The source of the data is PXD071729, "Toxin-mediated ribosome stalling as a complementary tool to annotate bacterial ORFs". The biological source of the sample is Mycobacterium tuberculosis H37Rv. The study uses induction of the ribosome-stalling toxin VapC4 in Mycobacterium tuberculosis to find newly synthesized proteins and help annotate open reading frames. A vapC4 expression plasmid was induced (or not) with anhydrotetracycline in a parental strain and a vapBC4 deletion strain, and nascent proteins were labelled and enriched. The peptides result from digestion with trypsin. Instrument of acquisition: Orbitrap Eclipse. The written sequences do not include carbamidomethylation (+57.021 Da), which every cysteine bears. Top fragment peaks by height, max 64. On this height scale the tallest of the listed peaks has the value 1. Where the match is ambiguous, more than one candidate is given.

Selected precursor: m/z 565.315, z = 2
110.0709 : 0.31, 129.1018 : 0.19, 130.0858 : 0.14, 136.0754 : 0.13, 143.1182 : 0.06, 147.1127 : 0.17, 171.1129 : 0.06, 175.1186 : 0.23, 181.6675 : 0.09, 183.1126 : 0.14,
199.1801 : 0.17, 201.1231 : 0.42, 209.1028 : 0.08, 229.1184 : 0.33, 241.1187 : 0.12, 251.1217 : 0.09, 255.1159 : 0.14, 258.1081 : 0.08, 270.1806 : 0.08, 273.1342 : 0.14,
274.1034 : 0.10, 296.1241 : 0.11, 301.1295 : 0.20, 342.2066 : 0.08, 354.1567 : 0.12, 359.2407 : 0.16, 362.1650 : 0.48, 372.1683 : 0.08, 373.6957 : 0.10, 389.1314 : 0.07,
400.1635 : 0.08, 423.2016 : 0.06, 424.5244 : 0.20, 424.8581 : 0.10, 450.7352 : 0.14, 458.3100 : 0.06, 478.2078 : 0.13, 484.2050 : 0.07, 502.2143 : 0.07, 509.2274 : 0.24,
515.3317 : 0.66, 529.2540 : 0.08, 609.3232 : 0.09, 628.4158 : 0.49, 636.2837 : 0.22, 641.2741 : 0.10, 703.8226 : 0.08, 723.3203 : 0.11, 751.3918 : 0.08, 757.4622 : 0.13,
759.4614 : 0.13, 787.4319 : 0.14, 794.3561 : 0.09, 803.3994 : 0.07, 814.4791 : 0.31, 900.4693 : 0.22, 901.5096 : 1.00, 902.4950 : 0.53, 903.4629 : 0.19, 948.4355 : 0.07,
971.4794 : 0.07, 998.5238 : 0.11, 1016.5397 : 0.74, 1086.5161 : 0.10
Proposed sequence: IDSGELGVLAR - 99%
PTMs: none; Formula: C48H84N14O17; Precursor neutral mass: 1128.615 Da; Order not fixed by the main ion series: L9-A10
Fragment ions: 175.1186 = y1+ | 359.2407 = y3+ | 458.3100 = y4+ | 515.3317 = y5+ | 628.4158 = y6+ | 757.4622 = y7+ | 814.4791 = y8+ | 901.5096 = y9+ | 1016.5397 = y10+ | 229.1184 = b2+ | 502.2143 = b5+ | 998.5238 = y10-H2O+ | 484.2050 = b5-H2O+ | 201.1231 = a2+ | 143.1182 = int. LG-CO | 171.1129 = int. LG | 270.1806 = int. LGV | 274.1034 = int. SGE | 389.1314 = int. DSGE
Probably co-isolated: HYAHVDAPGHADYIK (3+), giving 147.1127 = y1+ | 301.1295 = b2+ | 372.1683 = b3+ | 509.2274 = b4+ | 609.3232 = y5+ | 723.3203 = b6+ | 794.3561 = b7+ | 948.4355 = b9+ | 1086.5161 = y10+